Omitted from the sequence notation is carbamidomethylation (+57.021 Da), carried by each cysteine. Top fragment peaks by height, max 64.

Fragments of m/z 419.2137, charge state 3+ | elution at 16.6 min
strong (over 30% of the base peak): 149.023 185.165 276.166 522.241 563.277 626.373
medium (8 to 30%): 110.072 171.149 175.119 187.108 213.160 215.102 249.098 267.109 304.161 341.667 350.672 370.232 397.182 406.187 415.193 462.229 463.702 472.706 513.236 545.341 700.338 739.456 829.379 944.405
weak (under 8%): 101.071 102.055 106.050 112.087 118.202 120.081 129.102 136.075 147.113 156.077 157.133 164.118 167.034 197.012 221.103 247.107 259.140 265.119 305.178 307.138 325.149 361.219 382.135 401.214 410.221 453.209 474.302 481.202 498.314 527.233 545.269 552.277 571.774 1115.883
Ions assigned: 175.119 (y1) | 276.166 (y2) | 462.229 (y4) | 563.277 (y5) | 700.338 (y6) | 350.672 (y6^2) | 829.379 (y7) | 415.193 (y7^2) | 944.405 (y8) | 472.706 (y8^2) | 522.241 (y9^2) | 571.774 (y10^2) | 213.160 (b2) | 259.140 (y2-NH3) | 545.269 (y5-H2O) | 341.667 (y6-H2O^2) | 406.187 (y7-H2O^2) | 463.702 (y8-H2O^2) | 513.236 (y9-H2O^2) | 185.165 (a2) | 187.108 (internal VD-CO) | 215.102 (internal VD) | 249.098 (internal EH-H2O) | 267.109 (internal EH) | 382.135 (internal DEH) | 481.202 (internal VDEH) | 102.055 (imm E) | 110.072 (imm H) | 112.087 (imm R-NH3)
Sequences that fit:
1) LVVDEHTGETR (0.99)
Modified residues: none
Molecular formula: C52H86N16O20
Precursor mass error: -0.9 ppm
Explained intensity: 65%
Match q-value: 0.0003
Protein: Leucine--tRNA ligase (leuS, P9WFV1)
Location: 796-806
Organism: Mycobacterium tuberculosis
Neutral mass: 1254.619 Da
Order not shown by the fragments: G8-E9

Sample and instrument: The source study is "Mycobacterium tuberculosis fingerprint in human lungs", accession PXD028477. Species listed for the study: Homo sapiens and Mycobacterium tuberculosis H37Rv. Sample conditions: material: exhaled breath condensate; extract: total protein, trypsin digest. Protease used: trypsin. Acquisition instrument: Q Exactive HF-X.